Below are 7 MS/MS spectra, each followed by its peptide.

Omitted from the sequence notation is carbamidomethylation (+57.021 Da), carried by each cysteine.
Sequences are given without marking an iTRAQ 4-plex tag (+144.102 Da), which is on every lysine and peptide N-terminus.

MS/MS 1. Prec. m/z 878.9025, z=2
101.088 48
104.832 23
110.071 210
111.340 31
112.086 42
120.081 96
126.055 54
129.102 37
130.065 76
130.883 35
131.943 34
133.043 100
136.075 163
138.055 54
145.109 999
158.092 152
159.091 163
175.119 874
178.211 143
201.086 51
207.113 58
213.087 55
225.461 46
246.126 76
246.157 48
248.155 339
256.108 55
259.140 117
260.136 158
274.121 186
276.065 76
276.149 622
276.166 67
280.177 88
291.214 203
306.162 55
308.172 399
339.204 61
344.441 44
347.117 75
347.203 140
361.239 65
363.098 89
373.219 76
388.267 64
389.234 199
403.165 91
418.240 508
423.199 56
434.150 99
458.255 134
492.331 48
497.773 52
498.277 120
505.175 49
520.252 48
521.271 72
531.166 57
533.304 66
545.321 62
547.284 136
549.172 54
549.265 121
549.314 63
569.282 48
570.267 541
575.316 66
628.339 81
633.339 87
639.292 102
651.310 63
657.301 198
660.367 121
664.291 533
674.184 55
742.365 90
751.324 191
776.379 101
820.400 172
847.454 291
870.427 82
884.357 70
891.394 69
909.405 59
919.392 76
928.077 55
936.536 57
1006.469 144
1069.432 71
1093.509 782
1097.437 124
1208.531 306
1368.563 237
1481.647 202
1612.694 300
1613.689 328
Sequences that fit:
- MLCDSWCIEAATR: almost certain
What each peak is: cleaved tag = 145.109; y1 = 175.119; y9 = 1093.509; b1 = 276.149; b4 = 664.291; y4 = 418.240; a1 = 248.155; y10 = 1208.531; y11 = 1368.563; b11 = 1481.647; b2 = 389.234; b5 = 751.324; int(LC) = 274.121; y7 = 820.400; imm(W) = 159.091; y1-NH3 = 158.092; y8 = 1006.469; y3 = 347.203; y5 = 547.284; b7 = 1097.437; y6 = 660.367; b3 = 549.265; y2-NH3 = 259.140; imm(C(cam)) = 133.043; int(SWC) = 434.150; int(CIE) = 403.165; int(CDS) = 363.098; int(LC-CO) = 246.126; int(CD) = 276.065; b6-H2O = 919.392; int(WC) = 347.117; a3 = 521.271; a7 = 1069.432; y2 = 276.166; a2 = 361.239; int(CDSW) = 549.172; int(EA) = 201.086; imm(R-NH3) = 112.086

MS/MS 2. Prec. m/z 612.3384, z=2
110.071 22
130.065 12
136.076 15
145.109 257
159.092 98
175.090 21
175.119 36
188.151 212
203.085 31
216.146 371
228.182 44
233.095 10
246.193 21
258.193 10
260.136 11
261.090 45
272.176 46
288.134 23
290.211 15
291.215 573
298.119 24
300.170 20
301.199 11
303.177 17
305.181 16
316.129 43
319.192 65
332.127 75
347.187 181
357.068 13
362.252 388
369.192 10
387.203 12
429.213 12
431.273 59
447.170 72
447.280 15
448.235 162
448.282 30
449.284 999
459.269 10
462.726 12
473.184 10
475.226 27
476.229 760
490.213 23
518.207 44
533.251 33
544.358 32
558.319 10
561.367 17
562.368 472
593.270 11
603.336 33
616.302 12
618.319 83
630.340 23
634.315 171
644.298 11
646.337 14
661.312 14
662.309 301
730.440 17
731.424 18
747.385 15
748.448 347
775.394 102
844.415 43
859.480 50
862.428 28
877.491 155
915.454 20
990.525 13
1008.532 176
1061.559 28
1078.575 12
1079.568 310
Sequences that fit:
- AMEWISAK: almost certain
What each peak is: y3 = 449.284; b3 = 476.229; y1 = 291.215; y4 = 562.368; y2 = 362.252; b1 = 216.146; y5 = 748.448; b4 = 662.309; cleaved tag = 145.109; a1 = 188.151; b2 = 347.187; y7 = 1008.532; a4 = 634.315; a3 = 448.235; y6 = 877.491; b5 = 775.394; imm(W) = 159.092; int(MEW) = 447.170; a2 = 319.192; y3-H2O = 431.273; y6-H2O = 859.480; int(WI-CO) = 272.176; int(ME) = 261.090; int(EW) = 316.129; b6-H2O = 844.415; precursor-H2O^2 = 603.336; y4-H2O = 544.358; b6 = 862.428; int(EW-H2O) = 298.119; int(EW-CO) = 288.134; b7-H2O = 915.454; int(WI) = 300.170; y5-NH3 = 731.424; y5-H2O = 730.440; y7-H2O = 990.525; int(EWI) = 429.213; int(WIS) = 387.203; b4-H2O = 644.298; int(WIS-H2O) = 369.192; int(ME-CO) = 233.095

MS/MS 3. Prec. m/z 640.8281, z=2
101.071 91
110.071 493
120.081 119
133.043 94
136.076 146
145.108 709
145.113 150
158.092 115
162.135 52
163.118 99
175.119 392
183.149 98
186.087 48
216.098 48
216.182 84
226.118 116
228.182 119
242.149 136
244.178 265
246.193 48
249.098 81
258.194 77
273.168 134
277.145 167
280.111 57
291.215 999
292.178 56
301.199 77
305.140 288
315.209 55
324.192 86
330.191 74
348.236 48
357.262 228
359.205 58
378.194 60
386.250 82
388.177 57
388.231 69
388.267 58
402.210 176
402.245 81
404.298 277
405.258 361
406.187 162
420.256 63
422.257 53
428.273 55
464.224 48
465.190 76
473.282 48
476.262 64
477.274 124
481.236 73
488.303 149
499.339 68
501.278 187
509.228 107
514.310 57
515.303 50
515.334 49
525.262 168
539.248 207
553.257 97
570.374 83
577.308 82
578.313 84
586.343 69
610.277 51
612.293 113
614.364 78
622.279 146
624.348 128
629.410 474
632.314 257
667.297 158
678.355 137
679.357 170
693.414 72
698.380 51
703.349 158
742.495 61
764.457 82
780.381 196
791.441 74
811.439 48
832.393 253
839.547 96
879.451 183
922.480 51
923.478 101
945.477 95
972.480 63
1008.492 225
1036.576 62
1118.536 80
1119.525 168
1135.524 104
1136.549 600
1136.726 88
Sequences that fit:
- QEVLGQCFR: almost certain
What each peak is: cleaved tag = 145.108; y1 = 175.119; precursor-NH3^2 = 632.314; y8 = 1008.492; y6 = 780.381; b3 = 501.278; y7 = 879.451; b2 = 402.210; y5 = 667.297; b1 = 273.168; imm(F) = 120.081; y1-NH3 = 158.092; imm(C(cam)) = 133.043; imm(Q) = 101.071; b4 = 614.364; y3-NH3 = 465.190; y4 = 610.277; a3 = 473.282

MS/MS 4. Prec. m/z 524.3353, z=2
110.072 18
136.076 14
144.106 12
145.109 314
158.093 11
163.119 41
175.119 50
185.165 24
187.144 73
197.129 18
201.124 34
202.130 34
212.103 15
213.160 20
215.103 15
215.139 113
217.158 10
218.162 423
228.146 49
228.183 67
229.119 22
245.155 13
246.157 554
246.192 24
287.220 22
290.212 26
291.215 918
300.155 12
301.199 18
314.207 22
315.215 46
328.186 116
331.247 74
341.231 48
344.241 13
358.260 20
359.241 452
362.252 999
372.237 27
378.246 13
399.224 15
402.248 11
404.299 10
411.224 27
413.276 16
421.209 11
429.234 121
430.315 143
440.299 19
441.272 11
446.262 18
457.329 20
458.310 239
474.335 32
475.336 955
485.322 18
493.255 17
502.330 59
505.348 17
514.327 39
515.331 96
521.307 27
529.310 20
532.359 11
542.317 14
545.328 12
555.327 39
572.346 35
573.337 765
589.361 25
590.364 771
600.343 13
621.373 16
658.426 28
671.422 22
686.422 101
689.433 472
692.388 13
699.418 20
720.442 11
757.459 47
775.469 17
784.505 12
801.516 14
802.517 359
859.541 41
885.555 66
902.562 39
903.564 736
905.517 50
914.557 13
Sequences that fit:
- TLVDIAK: almost certain
What each peak is: y2 = 362.252; y3 = 475.336; y1 = 291.215; y4 = 590.364; b4 = 573.337; b1 = 246.157; y5 = 689.433; b2 = 359.241; a1 = 218.162; y6 = 802.517; cleaved tag = 145.109; b3 = 458.310; a3 = 430.315; int(LVD) = 328.186; b5 = 686.422; precursor-H2O^2 = 515.331; a2 = 331.247; b2-H2O = 341.231; b6 = 757.459; b4-H2O = 555.327; int(DI-CO) = 201.124; a5 = 658.426; int(LV-CO) = 185.165; int(DI) = 229.119; y5-H2O = 671.422; int(LV) = 213.160; y3-H2O = 457.329; b3-H2O = 440.299; int(VD) = 215.103; int(VDIA) = 399.224; y2-H2O = 344.241; int(DIA) = 300.155; y6-H2O = 784.505; int(LVDI) = 441.272

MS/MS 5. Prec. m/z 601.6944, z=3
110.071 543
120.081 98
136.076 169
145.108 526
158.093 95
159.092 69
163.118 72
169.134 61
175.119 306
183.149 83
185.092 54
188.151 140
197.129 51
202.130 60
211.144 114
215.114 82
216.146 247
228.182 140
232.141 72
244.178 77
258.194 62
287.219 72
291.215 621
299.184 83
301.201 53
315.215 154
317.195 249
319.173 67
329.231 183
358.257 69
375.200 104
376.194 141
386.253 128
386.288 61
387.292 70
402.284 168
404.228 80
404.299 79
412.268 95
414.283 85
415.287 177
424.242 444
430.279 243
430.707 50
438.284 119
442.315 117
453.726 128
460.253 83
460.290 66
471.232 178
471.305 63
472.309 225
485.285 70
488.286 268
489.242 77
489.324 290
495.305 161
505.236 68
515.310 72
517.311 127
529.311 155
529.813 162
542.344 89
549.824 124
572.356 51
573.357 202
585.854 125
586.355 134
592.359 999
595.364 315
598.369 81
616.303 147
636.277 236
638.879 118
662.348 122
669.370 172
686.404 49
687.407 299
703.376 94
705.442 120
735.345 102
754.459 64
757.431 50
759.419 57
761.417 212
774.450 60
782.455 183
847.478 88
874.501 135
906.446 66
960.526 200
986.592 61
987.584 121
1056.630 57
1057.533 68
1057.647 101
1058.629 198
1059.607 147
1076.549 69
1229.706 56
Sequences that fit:
- ATLPSPDKLPGFK: almost certain
What each peak is: y4 = 592.359; y1 = 291.215; cleaved tag = 145.108; y8^2 = 595.364; y10^2 = 687.407; y6^2 = 489.324; b2 = 317.195; b1 = 216.146; b3 = 430.279; int(PSPDKL) = 782.455; int(PSPDK) = 669.370; a3 = 402.284; y3 = 495.305; a1 = 188.151; y8-H2O^2 = 586.355; b8^2 = 549.824; y5 = 705.442; y2 = 438.284; y9^2 = 638.879; imm(F) = 120.081; b3-H2O = 412.268; b2-H2O = 299.184; int(PDKL) = 598.369; int(PDK) = 485.285

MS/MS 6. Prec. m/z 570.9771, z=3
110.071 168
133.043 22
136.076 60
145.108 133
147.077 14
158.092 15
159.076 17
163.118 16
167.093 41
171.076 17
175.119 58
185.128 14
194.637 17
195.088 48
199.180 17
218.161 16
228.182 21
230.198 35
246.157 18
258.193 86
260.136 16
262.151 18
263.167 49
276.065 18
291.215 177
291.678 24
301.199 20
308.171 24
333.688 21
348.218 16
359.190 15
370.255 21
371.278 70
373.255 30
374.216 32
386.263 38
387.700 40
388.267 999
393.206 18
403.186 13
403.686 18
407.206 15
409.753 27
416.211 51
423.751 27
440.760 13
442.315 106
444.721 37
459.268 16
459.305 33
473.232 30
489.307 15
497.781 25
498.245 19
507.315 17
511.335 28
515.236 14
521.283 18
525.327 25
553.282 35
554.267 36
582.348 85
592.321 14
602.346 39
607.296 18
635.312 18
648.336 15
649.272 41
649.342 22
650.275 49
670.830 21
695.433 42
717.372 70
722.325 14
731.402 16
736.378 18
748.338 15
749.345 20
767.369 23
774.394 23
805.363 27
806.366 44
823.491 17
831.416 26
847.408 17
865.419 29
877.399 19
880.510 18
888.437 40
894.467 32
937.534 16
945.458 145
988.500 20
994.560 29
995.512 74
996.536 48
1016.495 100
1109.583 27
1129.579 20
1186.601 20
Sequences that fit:
- IIACDGGGGALGHPK: almost certain
What each peak is: y2 = 388.267; y1 = 291.215; imm(H) = 110.071; b9 = 945.458; cleaved tag = 145.108; b3 = 442.315; b10 = 1016.495; b1 = 258.193; y4 = 582.348; b2 = 371.278; b5 = 717.372; y3^2 = 263.167; int(GH) = 195.088; y5 = 695.433; int(GH-CO) = 167.093; b8 = 888.437; b4 = 602.346; a1 = 230.198; y10 = 994.560; y11 = 1109.583; b7 = 831.416; y3 = 525.327; y10^2 = 497.781; y4^2 = 291.678; int(LGH) = 308.171; b6 = 774.394; imm(C(cam)) = 133.043; y13^2 = 670.830; y2-H2O = 370.255; b11 = 1129.579; b12 = 1186.601; a10 = 988.500; int(CD) = 276.065; y8 = 880.510; y12^2 = 635.312; y3-H2O = 507.315; y2^2 = 194.637; y7 = 823.491; y9 = 937.534; y5^2 = 348.218; int(IA) = 185.128; y8^2 = 440.760

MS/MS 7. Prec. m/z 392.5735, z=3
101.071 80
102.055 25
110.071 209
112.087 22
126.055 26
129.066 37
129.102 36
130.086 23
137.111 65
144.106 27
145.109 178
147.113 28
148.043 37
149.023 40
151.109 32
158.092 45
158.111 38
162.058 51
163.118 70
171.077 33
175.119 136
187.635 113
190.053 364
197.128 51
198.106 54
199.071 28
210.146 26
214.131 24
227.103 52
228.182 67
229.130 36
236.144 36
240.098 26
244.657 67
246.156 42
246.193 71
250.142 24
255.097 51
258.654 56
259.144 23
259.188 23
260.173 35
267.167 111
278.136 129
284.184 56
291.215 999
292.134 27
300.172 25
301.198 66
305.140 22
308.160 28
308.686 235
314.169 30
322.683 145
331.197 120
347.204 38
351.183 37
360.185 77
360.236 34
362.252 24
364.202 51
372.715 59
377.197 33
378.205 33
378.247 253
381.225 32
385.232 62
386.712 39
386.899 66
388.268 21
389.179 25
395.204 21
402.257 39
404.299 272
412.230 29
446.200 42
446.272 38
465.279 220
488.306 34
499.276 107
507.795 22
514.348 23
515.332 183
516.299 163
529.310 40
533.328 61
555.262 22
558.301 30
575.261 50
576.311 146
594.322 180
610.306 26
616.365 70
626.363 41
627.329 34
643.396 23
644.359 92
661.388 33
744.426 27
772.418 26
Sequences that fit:
- RTNQQLK: almost certain
What each peak is: y1 = 291.215; y2 = 404.299; y3-NH3 = 515.332; cleaved tag = 145.109; b3 = 516.299; b4^2 = 322.683; b3-NH3 = 499.276; b4 = 644.359; imm(Q) = 101.071; a4 = 616.365; precursor-NH3^3 = 386.899; b2-NH3 = 385.232; b3^2 = 258.654; b2 = 402.257; b5^2 = 386.712; a3 = 488.306; b4-NH3 = 627.329; b1^2 = 151.109; b4-NH3^2 = 314.169; a5 = 744.426; b5 = 772.418; b3-NH3^2 = 250.142; y3-H2O = 514.348; imm(R-NH3) = 112.087

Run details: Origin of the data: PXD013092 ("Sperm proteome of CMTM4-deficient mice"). The sample was obtained from Mus musculus. Conditions of this sample: material: sperm; itraq mix: Cmtm4 knockout and wild type. Protease: trypsin. Spectra were acquired on Q Exactive.